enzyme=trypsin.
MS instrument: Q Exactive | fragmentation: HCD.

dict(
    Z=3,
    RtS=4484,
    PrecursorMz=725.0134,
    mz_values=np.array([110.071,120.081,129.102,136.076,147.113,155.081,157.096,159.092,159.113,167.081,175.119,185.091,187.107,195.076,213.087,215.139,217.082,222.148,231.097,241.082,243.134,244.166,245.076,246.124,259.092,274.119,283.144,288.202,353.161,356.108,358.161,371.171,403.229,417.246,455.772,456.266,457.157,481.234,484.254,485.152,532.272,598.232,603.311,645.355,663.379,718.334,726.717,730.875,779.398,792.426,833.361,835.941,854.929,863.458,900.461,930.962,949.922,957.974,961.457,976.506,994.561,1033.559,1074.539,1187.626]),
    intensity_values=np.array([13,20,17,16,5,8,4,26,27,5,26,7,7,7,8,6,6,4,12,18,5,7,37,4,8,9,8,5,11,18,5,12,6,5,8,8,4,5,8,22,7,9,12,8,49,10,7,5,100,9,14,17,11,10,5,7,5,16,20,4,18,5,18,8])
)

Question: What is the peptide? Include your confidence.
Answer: EEDELPSWIIKDDAEVER
Posterior probability: 99%

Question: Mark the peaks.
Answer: internal-PS-28 (157.096); imm(W) (159.092); internal-PS-18 (167.081); y1 (175.119); internal-PS (185.091); internal-EL-28 (215.139); internal-ED-28 (217.082); a2 (231.097); b2-18 (241.082); internal-EL (243.134); internal-ED (245.076); internal-SW-28 (246.124); b2 (259.092); internal-SW (274.119); internal-PSW-18 (353.161); b3-18 (356.108); internal-DEL (358.161); internal-PSW (371.171); y3 (403.229); y8^2 (481.234); internal-LPSW (484.254); b4-18 (485.152); y4 (532.272); b5-18 (598.232); y5 (603.311); y6 (718.334); y12^2 (730.875); y13^2 (779.398); y7 (833.361); y14^2 (835.941); y15^2 (900.461); y16^2 (957.974); y8 (961.457); y9 (1074.539); y10 (1187.626)

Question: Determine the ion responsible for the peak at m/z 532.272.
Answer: Ion: y4. m/z: 532.272. Corresponds to the last 4 residues (EVER), charge 1+.